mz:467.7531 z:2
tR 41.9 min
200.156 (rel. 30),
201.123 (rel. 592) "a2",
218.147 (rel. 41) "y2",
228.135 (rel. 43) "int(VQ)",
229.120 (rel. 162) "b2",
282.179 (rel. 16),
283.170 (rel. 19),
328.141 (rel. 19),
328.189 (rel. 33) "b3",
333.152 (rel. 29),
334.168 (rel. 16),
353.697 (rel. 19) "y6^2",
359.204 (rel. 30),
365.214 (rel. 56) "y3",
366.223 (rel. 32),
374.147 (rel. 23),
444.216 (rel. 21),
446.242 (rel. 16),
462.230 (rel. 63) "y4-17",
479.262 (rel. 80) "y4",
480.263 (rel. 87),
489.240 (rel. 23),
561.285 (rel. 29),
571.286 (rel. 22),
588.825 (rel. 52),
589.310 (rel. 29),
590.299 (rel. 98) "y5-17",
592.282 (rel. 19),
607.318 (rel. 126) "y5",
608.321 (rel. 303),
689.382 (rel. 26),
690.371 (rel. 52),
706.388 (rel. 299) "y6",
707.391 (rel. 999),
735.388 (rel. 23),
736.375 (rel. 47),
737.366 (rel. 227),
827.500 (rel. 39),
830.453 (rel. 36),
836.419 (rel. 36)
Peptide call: DIVQNFAK - almost certain, 99%
Molecular formula: C42H67N11O13
Calculated mass: 933.4920 Da
Precursor error: -0.4 ppm
Explained intensity: 41%
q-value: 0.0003
Measured neutral mass: 933.492 Da
Residues whose order the peaks leave open: D1-I2, A7-K8

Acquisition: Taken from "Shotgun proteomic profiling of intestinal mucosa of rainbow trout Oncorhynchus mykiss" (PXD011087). The origin of the sample is Oncorhynchus mykiss. Recorded for this sample: material: posterior intestinal mucosa; treatment: Yersinia ruckeri biotype 2 (A7959-11) bath exposure; time: 3 days post exposure; extract: FASP tryptic digest. Digestion protease: trypsin. Measured on TripleTOF 5600.